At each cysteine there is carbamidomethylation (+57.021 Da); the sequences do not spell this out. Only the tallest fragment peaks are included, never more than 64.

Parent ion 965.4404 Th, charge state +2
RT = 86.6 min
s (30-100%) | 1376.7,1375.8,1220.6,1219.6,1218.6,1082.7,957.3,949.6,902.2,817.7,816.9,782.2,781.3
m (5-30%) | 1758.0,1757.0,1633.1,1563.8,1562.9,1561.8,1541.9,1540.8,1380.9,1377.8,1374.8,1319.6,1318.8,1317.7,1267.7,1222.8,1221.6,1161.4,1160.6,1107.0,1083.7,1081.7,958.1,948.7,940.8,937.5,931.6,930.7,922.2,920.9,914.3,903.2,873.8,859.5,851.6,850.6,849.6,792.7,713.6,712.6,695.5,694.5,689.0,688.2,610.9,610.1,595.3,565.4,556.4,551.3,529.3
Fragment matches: nothing assigned
Candidate peptides: no peptide assigned
Precursor neutral mass: 1928.866 Da

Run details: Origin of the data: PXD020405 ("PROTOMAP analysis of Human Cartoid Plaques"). Biological source: Homo sapiens. Sample details: material: carotid atherosclerotic plaque tissue; clinical group: carotid atherosclerosis; method: SDS-PAGE in-gel tryptic digest, label-free LC-MS/MS; fraction: gel band 2. The digestion used trypsin. Precursors were fragmented using CID. Fragment tolerance: 0.5 m/z.